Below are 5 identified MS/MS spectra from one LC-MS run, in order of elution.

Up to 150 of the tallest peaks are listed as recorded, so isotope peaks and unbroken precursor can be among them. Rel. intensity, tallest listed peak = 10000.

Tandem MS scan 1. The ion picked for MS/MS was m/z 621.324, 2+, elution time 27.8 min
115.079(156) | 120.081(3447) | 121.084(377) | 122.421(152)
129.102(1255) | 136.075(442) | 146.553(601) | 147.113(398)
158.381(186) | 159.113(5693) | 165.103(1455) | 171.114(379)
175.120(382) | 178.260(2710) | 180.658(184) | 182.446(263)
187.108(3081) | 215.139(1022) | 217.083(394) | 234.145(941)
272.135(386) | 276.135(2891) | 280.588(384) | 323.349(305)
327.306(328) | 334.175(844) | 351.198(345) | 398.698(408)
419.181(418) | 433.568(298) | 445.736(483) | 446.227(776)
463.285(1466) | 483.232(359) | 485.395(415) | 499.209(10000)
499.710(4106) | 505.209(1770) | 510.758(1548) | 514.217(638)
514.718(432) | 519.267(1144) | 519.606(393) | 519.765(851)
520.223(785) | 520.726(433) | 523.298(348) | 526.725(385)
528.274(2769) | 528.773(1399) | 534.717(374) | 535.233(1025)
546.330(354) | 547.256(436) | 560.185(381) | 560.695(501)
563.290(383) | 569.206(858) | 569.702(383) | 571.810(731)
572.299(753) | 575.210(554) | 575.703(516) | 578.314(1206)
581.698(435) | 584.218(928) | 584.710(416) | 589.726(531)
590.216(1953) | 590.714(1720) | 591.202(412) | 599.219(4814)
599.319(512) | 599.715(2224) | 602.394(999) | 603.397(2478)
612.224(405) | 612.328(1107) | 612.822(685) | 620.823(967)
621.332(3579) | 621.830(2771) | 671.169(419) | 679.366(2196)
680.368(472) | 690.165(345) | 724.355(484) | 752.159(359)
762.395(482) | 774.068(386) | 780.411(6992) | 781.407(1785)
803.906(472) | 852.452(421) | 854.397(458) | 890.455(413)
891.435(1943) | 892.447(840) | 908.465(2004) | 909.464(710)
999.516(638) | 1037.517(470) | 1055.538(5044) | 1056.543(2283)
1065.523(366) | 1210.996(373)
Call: SVFQTTDTKSK
Reliability: almost certain, 99%
Alternatives: none found
Modified residues: none | Observed mass: 1240.633 Da | Residues the ladder does not order: S1-V2, T8-K9
Explained peaks: 780.411 (y7); 159.113 (a2); 1055.538 (y9); 120.081 (imm. F); 187.108 (b2); 276.135 (FQ internal); 528.274 (y9++); 1056.543 (y9 isotope); 679.366 (y6); 908.465 (y8); 891.435 (y8-NH3); 463.285 (y4); 528.773 (y9++ isotope); 129.102 (y1-H2O); 578.314 (y5); 519.267 (y9-H2O++); 612.328 (precursor-H2O++); 234.145 (y2); 519.765 (y9-H2O++ isotope); 334.175 (b3); 446.227 (y8-NH3++); 909.464 (y8 isotope); 445.736 (y8-H2O++); 762.395 (y7-H2O); 680.368 (y6 isotope); 1037.517 (y9-H2O); 419.181 (TTDT internal); 890.455 (y8-H2O); 147.113 (y1); 217.083 (TD internal); 563.290 (b5); 121.084 (imm. F isotope)

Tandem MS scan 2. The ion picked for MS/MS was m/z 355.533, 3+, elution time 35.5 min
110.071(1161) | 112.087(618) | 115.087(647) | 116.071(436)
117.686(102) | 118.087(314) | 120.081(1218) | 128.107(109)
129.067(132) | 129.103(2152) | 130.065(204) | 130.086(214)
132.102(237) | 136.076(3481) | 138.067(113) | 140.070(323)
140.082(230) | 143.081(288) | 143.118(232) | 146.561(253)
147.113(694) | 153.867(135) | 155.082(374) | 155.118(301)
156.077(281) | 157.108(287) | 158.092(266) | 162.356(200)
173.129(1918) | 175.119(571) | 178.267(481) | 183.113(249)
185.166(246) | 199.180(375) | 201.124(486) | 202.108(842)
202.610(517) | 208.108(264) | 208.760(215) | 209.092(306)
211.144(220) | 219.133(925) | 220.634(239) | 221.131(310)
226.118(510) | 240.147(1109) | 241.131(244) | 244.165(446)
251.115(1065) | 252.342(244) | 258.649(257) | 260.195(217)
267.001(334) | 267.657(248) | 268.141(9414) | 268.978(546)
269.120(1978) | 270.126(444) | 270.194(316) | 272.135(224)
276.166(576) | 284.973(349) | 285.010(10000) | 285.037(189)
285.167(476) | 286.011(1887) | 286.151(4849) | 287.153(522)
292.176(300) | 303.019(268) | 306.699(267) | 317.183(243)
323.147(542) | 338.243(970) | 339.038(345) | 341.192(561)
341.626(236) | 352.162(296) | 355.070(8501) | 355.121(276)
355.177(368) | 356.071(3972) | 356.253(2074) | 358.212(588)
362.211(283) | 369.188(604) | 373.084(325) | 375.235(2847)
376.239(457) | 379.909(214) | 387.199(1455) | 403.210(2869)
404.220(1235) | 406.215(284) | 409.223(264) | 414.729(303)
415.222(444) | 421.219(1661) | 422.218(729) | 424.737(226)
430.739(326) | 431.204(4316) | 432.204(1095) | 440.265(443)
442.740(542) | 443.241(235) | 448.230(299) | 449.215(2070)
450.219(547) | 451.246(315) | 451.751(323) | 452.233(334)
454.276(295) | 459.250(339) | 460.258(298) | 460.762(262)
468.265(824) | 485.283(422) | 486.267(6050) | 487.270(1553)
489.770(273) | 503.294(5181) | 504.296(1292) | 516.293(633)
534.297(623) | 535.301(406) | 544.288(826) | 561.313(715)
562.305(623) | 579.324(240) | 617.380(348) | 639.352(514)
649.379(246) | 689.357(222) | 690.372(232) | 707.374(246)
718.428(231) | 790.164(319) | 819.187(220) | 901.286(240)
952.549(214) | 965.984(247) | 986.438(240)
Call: ERYLQRTV
Reliability: almost certain, 99%
Alternatives: none found
Modified residues: none | Observed mass: 1063.577 Da | Residues the ladder does not order: E1-R2
Explained peaks: 268.141 (b2-H2O); 486.267 (y4-NH3); 503.294 (y4); 286.151 (b2); 431.204 (b3-H2O); 136.076 (imm. Y); 375.235 (y3); 449.215 (b3); 269.120 (b2-NH3); 421.219 (a3); 487.270 (y4-NH3 isotope); 504.296 (y4 isotope); 432.204 (b3-H2O isotope); 219.133 (y2); 544.288 (b4-H2O); 422.218 (a3 isotope); 561.313 (RYLQ internal); 562.305 (b4); 112.087 (imm. R-NH3); 358.212 (y3-NH3); 450.219 (b3 isotope); 287.153 (b2 isotope); 201.124 (y2-H2O); 285.167 (QR internal); 376.239 (y3 isotope); 270.126 (b2-NH3 isotope); 415.222 (b6-NH3++); 485.283 (y4-H2O); 118.087 (y1); 414.729 (b6-H2O++)

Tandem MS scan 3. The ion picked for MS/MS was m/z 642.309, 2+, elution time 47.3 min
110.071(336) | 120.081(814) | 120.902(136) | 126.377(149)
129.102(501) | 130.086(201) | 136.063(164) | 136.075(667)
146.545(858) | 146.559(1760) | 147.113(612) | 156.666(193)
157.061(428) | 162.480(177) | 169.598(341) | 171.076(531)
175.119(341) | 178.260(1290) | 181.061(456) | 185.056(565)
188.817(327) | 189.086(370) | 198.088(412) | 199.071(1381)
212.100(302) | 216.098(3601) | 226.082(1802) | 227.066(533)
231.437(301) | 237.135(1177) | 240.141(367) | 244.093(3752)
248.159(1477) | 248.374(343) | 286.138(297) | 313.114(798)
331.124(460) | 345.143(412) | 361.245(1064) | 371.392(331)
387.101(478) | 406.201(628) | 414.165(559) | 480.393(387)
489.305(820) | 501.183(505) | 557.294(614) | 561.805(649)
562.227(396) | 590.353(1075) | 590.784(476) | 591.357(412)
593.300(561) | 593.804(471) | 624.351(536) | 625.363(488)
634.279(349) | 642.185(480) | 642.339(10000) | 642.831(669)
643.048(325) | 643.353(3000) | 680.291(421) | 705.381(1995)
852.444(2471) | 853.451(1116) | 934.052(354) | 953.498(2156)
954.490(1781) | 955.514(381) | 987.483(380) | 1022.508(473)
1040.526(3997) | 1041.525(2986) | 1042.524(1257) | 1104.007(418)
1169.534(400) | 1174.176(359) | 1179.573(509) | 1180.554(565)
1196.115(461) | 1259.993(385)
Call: NESTFDTQITK
Reliability: almost certain, 99%
Alternatives: none found
Modified residues: none | Observed mass: 1282.603 Da | Residues the ladder does not order: N1-E2
Explained peaks: 1040.526 (y9); 244.093 (b2); 216.098 (a2); 1041.525 (y9 isotope); 852.444 (y7); 953.498 (y8); 705.381 (y6); 226.082 (b2-H2O); 248.159 (y2); 1042.524 (y9 2nd isotope); 853.451 (y7 isotope); 590.353 (y5); 361.245 (y3); 489.305 (y4); 120.081 (imm. F); 313.114 (b3-H2O); 147.113 (y1); 414.165 (b4-H2O); 227.066 (b2-NH3); 171.076 (ST-H2O internal); 129.102 (y1-H2O); 1022.508 (y9-H2O); 331.124 (b3); 345.143 (DTQ internal); 591.357 (y5 isotope); 189.086 (ST internal); 130.086 (y1-NH3)

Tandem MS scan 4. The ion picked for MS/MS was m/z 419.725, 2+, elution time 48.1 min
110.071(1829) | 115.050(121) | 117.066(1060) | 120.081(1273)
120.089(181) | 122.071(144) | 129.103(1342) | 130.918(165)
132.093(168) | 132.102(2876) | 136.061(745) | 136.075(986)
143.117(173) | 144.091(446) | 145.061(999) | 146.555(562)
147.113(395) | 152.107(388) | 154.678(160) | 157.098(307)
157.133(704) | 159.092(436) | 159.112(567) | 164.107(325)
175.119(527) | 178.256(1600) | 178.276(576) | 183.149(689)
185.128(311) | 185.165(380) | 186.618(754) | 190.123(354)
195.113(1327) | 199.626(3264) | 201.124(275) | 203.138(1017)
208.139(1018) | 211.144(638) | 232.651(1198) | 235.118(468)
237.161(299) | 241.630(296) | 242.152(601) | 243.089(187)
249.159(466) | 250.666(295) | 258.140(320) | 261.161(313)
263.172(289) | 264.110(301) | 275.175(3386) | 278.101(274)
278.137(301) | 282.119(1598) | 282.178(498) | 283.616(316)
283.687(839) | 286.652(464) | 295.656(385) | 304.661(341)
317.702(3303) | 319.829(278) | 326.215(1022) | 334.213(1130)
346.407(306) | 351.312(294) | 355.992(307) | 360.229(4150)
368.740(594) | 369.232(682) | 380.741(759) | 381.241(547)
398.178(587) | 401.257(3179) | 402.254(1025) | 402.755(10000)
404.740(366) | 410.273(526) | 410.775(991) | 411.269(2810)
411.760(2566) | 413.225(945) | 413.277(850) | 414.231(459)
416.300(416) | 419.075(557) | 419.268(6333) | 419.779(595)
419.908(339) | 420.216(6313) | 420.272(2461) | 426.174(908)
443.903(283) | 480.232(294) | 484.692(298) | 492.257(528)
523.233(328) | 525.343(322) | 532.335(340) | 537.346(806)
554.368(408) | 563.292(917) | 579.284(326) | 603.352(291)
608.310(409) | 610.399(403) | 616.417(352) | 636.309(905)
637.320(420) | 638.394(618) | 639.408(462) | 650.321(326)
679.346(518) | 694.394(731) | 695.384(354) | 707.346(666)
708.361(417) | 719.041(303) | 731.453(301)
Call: GSSGHPLAL
Reliability: highly likely, 90%
Alternatives: none found
Modified residues: none | Observed mass: 837.435 Da | Residues the ladder does not order: G1-S2, S3-H5
Explained peaks: 132.102 (y1); 110.071 (imm. H); 117.066 (a2); 203.138 (y2); 145.061 (b2); 426.174 (b5); 636.309 (b7); 413.277 (y4); 694.394 (y7); 707.346 (b8); 398.178 (a5); 523.233 (b6); 185.128 (y2-H2O)

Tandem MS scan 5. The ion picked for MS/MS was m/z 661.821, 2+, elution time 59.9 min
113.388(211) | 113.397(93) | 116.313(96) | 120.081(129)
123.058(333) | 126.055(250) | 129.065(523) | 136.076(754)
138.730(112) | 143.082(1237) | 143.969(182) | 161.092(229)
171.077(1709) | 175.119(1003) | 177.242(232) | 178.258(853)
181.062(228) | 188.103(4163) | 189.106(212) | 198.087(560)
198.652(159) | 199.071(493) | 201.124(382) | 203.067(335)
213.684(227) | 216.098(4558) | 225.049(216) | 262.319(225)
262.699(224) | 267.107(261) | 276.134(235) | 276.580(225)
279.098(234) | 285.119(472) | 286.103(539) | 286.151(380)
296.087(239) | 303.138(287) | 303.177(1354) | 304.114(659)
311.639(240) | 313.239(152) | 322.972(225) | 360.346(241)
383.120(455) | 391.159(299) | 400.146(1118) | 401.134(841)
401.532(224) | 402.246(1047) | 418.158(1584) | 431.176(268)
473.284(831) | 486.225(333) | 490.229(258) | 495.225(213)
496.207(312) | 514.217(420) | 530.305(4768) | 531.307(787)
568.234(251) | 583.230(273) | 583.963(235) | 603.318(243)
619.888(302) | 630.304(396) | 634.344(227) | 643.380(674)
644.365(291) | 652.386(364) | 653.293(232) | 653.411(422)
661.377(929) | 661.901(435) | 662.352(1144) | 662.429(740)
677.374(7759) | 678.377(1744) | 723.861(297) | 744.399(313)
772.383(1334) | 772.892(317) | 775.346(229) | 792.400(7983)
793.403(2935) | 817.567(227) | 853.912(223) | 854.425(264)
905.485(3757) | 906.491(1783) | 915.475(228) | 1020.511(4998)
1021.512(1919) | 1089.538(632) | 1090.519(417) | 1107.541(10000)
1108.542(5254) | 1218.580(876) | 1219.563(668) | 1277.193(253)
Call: NTSDLDFGAVQR
Reliability: almost certain, 99%
Alternatives: none found
Modified residues: none | Observed mass: 1321.627 Da | Residues the ladder does not order: N1-T2
Explained peaks: 1107.541 (y10); 792.400 (y7); 677.374 (y6); 1108.542 (y10 isotope); 1020.511 (y9); 530.305 (y5); 216.098 (b2); 188.103 (a2); 905.485 (y8); 793.403 (y7 isotope); 1021.512 (y9 isotope); 906.491 (y8 isotope); 678.377 (y6 isotope); 418.158 (b4); 303.177 (y2); 400.146 (b4-H2O); 402.246 (y3); 175.119 (y1); 401.134 (b4-NH3); 473.284 (y4); 531.307 (y5 isotope); 304.114 (TSD internal); 1089.538 (y10-H2O); 198.087 (b2-H2O); 286.103 (b3-NH3); 129.065 (GA internal); 199.071 (b2-NH3); 285.119 (b3-H2O); 514.217 (b5-NH3); 1090.519 (y10-NH3); 286.151 (y2-NH3); 203.067 (SD internal); 391.159 (DFGA internal); 431.176 (SDLD internal); 276.134 (FGA internal); 189.106 (a2 isotope); 120.081 (imm. F)

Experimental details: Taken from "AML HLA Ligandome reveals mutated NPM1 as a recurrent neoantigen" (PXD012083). Material from Homo sapiens was analysed. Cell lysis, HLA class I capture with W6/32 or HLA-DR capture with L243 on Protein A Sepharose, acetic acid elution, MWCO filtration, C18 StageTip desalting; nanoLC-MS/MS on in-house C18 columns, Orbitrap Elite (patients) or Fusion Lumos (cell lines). Recorded for this sample: clinical group: acute myeloid leukemia; extract: HLA-bound peptides (immunoprecipitation). No protease was used to prepare these peptides. Fragmentation used: HCD.